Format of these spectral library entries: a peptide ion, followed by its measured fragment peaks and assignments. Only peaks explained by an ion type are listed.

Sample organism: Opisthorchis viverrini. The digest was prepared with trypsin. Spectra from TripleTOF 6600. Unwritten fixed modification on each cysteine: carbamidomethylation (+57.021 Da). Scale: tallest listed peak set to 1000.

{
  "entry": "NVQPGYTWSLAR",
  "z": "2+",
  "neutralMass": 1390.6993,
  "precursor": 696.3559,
  "mz": [101.072, 136.074, 186.123, 214.121, 228.143, 246.157, 324.169, 325.157, 342.178, 342.210, 359.243, 446.274, 632.343, 659.306, 687.372, 733.396, 896.463, 953.467, 1033.483, 1050.537, 1160.574, 1161.603, 1178.596],
  "RelativeIntensity": [583, 55, 904, 917, 55, 91, 77, 122, 1000, 66, 113, 230, 121, 89, 47, 529, 143, 189, 58, 304, 649, 143, 666],
  "ann": ["imm(Q)", "imm(Y)", "a2", "b2", "y2-H2O", "y2", "b3-H2O", "b3-NH3", "b3", "y3-NH3", "y3", "y4", "y5", "b6", "p-H2O^2", "y6", "y7", "y8", "b9", "y9", "y10-H2O", "y10-NH3", "y10"]
}
Confidence in the match: near certain, 99%

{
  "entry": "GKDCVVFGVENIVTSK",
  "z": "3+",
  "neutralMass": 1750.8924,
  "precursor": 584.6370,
  "mz": [120.080, 129.105, 234.148, 286.140, 335.188, 375.142, 434.264, 474.208, 532.252, 547.349, 560.237, 631.324, 641.291, 659.317, 661.391, 772.416, 790.430, 806.394, 863.422, 889.480, 929.502, 946.532, 962.489, 1093.597, 1205.586],
  "RelativeIntensity": [500, 128, 330, 89, 440, 151, 595, 183, 112, 257, 312, 183, 107, 1000, 576, 332, 869, 147, 89, 220, 129, 506, 309, 237, 183],
  "ann": ["imm(F)", "y1-H2O", "y2", "internal GVE", "y3", "internal DCV", "y4", "internal DCVV", "a5", "y5", "b5", "a6", "b6-H2O", "b6", "y6", "y7-H2O", "y7", "b7", "b8", "y8", "y9-NH3", "y9", "b9", "y10", "b11"]
}
Confidence in the match: near certain, 99%

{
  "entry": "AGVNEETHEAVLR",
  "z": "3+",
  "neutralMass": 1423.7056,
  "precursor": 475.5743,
  "mz": [129.061, 129.104, 143.120, 157.098, 171.114, 175.120, 200.138, 214.119, 216.099, 228.128, 244.095, 325.146, 342.187, 362.703, 387.274, 413.227, 432.886, 451.896, 458.312, 469.900, 542.284, 583.252, 587.340, 590.805, 599.308, 648.830, 677.328, 724.404, 825.465, 936.488, 954.509, 1065.529, 1083.524, 1180.541, 1197.579, 1296.612, 1336.641, 1353.684],
  "RelativeIntensity": [24, 34, 25, 25, 24, 47, 29, 27, 25, 53, 32, 35, 28, 21, 25, 34, 75, 24, 40, 33, 57, 24, 38, 38, 210, 94, 102, 71, 52, 80, 94, 84, 142, 89, 1000, 127, 42, 375],
  "ann": ["b2", "internal GV-CO", "internal AV-CO", "internal GV", "internal AV", "y1", "a3", "internal VN", "internal NE-CO", "b3", "internal NE", "b4-NH3", "b4", "y6^2", "y3", "y7^2", "y11^3", "y12^3", "y4", "p-NH3^3", "y9^2", "b6-NH3", "y5", "y10-NH3^2", "y10^2", "y11^2", "y12^2", "y6", "y7", "y8-H2O", "y8", "y9-H2O", "y9", "y10-NH3", "y10", "y11", "y12-NH3", "y12"]
}
Confidence in the match: near certain, 99%

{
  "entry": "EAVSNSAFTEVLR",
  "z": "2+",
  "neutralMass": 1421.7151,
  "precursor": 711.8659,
  "mz": [173.093, 175.115, 183.078, 201.084, 272.151, 282.148, 288.206, 300.152, 369.176, 387.185, 387.269, 516.303, 571.240, 603.314, 617.360, 641.278, 642.280, 659.305, 702.879, 703.356, 764.428, 835.476, 922.502, 1036.529, 1106.528, 1123.583, 1222.639, 1422.706],
  "RelativeIntensity": [295, 122, 134, 429, 103, 269, 188, 164, 103, 81, 176, 157, 141, 107, 483, 81, 108, 107, 81, 107, 669, 886, 1000, 268, 268, 805, 215, 383],
  "ann": ["a2", "y1", "b2-H2O", "b2", "a3", "b3-H2O", "y2", "b3", "b4-H2O", "b4", "y3", "y4", "b6-NH3", "y11-NH3^2", "y5", "b7-H2O", "b7-NH3", "b7", "p-H2O^2", "p-NH3^2", "y6", "y7", "y8", "y9", "y10-NH3", "y10", "y11", "p"]
}
Confidence in the match: near certain, 99%